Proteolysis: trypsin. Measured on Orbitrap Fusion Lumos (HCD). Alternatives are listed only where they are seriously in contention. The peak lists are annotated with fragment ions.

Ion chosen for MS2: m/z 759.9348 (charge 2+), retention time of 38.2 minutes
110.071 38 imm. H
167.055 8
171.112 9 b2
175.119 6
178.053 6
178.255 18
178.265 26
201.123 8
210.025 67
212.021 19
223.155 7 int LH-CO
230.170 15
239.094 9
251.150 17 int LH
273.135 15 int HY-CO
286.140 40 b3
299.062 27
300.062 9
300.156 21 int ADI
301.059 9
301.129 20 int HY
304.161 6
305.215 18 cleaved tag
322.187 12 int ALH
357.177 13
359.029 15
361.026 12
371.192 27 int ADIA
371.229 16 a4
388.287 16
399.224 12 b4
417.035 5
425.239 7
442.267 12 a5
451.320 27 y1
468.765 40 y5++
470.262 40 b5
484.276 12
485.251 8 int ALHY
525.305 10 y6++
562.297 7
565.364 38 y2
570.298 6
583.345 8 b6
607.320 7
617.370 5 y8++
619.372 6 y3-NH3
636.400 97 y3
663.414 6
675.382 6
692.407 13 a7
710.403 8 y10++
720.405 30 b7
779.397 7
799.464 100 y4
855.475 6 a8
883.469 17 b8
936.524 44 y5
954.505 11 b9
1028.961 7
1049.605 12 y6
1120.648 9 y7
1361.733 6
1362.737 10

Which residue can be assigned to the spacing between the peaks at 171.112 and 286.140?
Measured gap 115.028 versus residue mass 115.027: a match to aspartate (D).

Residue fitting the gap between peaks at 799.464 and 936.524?
The match is histidine (H): gap 137.060, residue mass 137.059.

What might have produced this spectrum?
VADIALHYANK[TMTpro]
Certainty: almost certain, 99%
Lower-ranked matches: none

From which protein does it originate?
T-complex protein 1 subunit theta (Cct8, P42932), residues 297 to 307; it is shared, with other genes numbering 1.

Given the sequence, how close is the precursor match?
Expected m/z 759.9336; deviation +1.6 ppm.